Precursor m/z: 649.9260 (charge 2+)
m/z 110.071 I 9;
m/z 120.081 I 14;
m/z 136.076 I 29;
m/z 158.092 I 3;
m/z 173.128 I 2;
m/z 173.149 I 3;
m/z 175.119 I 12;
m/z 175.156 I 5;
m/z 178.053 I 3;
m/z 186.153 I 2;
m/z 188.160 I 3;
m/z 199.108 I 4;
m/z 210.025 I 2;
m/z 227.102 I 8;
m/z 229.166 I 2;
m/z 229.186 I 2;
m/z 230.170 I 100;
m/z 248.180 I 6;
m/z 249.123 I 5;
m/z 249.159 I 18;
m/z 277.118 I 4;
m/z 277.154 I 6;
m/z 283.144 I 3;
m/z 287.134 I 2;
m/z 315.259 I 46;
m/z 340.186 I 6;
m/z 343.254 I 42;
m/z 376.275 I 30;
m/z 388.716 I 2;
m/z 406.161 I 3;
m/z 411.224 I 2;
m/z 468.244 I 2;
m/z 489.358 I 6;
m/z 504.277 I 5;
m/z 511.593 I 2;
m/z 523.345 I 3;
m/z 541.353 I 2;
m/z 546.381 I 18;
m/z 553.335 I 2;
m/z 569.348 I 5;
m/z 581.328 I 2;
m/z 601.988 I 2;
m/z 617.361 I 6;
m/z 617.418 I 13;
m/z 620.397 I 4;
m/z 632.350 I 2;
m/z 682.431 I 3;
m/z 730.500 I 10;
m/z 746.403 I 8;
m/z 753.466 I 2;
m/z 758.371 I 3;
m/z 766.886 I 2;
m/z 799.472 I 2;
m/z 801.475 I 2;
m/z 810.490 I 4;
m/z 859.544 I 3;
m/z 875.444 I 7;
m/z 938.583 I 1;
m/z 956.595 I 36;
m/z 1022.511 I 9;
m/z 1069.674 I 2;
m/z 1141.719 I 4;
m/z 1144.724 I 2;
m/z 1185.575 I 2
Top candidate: [TMT6plex]-IPELAGIK[TMT6plex]
Probability: 0.99
Next best: none close
PTMs: a TMT 6/10/11-plex tag on the N-terminus and a TMT 6/10/11-plex tag on K8
Calculated mass: 1297.8375 Da
Backbone bonds with an ion: 7 of 7
Neutral mass: 1297.837 Da
Peak labels:
tag ion: 230.17
a1: 315.26
b1: 343.25
y7: 956.60
y1: 376.28
y3: 546.38
y4: 617.42
y5: 730.50
internal PE: 227.10
internal PEL: 340.19
y2: 489.36
b3: 569.35
internal PE-28: 199.11
b6: 810.49
b4: 682.43
y6: 859.54
b5: 753.47
internal PELA: 411.22
internal PELAG: 468.24
a3: 541.35
internal PELAGI: 581.33
y7-18: 938.58

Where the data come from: The digesting enzyme was trypsin.